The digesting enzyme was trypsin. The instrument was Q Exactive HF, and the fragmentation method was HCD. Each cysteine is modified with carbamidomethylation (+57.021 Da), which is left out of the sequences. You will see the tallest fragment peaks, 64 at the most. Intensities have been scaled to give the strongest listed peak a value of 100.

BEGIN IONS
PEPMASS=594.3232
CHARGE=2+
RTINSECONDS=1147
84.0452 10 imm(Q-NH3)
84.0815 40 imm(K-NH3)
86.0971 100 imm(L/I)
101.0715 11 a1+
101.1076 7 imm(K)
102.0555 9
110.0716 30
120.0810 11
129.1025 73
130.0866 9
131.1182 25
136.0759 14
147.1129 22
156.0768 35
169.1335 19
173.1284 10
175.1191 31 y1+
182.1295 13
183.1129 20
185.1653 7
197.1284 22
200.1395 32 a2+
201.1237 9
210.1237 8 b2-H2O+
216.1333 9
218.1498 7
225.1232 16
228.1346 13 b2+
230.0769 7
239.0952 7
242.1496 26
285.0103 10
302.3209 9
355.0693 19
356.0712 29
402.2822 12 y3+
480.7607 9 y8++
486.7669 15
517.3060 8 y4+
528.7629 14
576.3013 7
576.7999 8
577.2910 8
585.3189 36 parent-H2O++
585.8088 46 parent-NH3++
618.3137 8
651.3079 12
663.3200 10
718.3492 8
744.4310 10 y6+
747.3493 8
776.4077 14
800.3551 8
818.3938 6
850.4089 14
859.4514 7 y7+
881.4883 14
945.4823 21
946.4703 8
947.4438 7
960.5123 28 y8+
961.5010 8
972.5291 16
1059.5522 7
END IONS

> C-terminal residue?
R, that is, arginine.

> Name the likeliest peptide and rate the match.
1. QVTDNLDKVR [99%]

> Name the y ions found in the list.
y1, y3, y4, y6, y7 and y8.

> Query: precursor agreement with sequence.
The deviation from the calculated m/z of 594.3226 is +1.0 ppm.